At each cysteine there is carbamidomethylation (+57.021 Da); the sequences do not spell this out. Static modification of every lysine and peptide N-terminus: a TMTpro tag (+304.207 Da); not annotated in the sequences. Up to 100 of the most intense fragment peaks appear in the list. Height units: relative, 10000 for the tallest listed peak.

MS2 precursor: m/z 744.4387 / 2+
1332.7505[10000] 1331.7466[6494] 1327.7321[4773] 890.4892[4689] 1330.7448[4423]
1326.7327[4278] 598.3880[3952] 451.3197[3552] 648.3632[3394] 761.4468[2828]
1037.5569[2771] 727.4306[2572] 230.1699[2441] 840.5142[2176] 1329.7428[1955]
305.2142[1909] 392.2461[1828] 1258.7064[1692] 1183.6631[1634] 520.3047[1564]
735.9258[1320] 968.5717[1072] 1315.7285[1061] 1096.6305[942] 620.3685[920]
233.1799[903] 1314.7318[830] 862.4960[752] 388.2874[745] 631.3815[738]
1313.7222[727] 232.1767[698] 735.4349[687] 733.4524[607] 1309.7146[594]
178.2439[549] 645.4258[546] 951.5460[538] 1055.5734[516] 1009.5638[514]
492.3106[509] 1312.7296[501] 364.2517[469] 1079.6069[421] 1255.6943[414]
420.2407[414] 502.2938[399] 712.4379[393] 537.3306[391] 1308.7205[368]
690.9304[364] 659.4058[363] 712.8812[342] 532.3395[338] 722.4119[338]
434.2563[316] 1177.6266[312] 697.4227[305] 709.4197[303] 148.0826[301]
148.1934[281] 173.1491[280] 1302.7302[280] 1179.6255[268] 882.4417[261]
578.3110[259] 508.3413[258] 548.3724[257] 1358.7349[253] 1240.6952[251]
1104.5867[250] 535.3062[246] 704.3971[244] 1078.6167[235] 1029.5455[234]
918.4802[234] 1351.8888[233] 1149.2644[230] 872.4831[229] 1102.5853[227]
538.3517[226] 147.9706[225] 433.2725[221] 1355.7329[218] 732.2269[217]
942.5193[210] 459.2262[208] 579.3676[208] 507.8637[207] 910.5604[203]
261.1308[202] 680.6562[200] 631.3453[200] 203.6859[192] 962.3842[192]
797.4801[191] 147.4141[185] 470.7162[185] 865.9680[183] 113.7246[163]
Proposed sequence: SQQLEFK
Confidence: 0.99
Elemental formula: C55[13C]14H112N12[15N]4O19
Error: -0.8 ppm
Bonds covered: 6 of 6
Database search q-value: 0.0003
Protein: Nesprin-2 (SYNE2, Q8WXH0)
Location: 2826-2832
Taxon: Homo sapiens
Residues whose order the peaks leave open: none
Fragment assignments: b5 (890.4892) | y2 (598.3880) | y1 (451.3197) | b3 (648.3632) | b4 (761.4468) | b6 (1037.5569) | y3 (727.4306) | y4 (840.5142) | whole tag (305.2142) | b1 (392.2461) | b2 (520.3047) | parent-17^2+ (735.9258) | y5 (968.5717) | y6 (1096.6305) | a3 (620.3685) | a5 (862.4960) | parent-18^2+ (735.4349) | a4 (733.4524) | y5-17 (951.5460) | a6 (1009.5638) | a2 (492.3106) | a1 (364.2517) | y6-17 (1079.6069) | b2-18 (502.2938) | y3-18 (709.4197) | y6-18 (1078.6167) | b5-18 (872.4831)

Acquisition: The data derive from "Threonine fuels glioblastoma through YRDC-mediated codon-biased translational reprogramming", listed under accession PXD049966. The sample is from Homo sapiens. The study asks how threonine and the tRNA t6A-modifying enzyme YRDC support elevated translation in glioblastoma stem cells. Proteomes of patient-derived glioblastoma stem cells grown in control or threonine-altered medium were compared using multiplexed TMTpro labelling. The sample: strain: GSC456; material: glioblastoma stem cells; health: glioblastoma; fraction: 04. Enzyme used for proteolysis: trypsin. Mass spectrometer: Orbitrap Fusion Lumos. Fragmentation method: HCD.